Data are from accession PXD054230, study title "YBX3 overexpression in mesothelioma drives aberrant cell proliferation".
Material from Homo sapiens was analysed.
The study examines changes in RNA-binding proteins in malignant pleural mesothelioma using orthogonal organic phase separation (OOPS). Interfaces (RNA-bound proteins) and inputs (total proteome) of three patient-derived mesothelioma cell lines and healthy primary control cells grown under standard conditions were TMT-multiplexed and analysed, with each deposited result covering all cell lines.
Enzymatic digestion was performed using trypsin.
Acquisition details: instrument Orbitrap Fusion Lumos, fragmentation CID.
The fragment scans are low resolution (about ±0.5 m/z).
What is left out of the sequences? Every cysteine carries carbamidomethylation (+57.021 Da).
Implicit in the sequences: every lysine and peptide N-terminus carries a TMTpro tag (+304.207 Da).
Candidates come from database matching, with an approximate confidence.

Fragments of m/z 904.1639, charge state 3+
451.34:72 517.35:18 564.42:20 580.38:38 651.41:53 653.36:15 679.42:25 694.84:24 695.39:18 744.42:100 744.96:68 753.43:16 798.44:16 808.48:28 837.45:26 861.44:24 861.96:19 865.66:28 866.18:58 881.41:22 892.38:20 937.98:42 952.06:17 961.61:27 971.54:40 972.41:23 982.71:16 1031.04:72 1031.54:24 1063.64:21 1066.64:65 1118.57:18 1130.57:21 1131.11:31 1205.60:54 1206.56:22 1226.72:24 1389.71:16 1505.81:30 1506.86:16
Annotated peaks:
mz,ion
451.34,y1 +K
564.42,y2 +L
679.42,y3 +D
808.48,y4 +E
971.54,y5 +Y
1118.57,y6 +F
1205.60,y7 +S
517.35,b2 +VL
798.44,b5 +PLA
961.61,b6 +Y
653.36,b9 2+ +SQE
1505.81,b11 +TV
753.43,b11 2+
952.06,b14 2+ +SFY
1130.57,b17 2+ +EDL
744.42,b11-H2O 2+
861.44,b13-H2O 2+
972.41,y5 isotope
1206.56,y7 isotope
1506.86,b11 isotope
Potential peptides:
1. VLPLAYSQETVSFYEDLK	almost certain, 99%
Modified residues: only the fixed ones
Chemical formula: C114[13C]14H198N22[15N]4O37
Theoretical neutral mass: 2709.4762 Da
Intensity explained: 47%
Cleavages seen: 11 of 17
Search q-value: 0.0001
Neutral mass: 2709.470 Da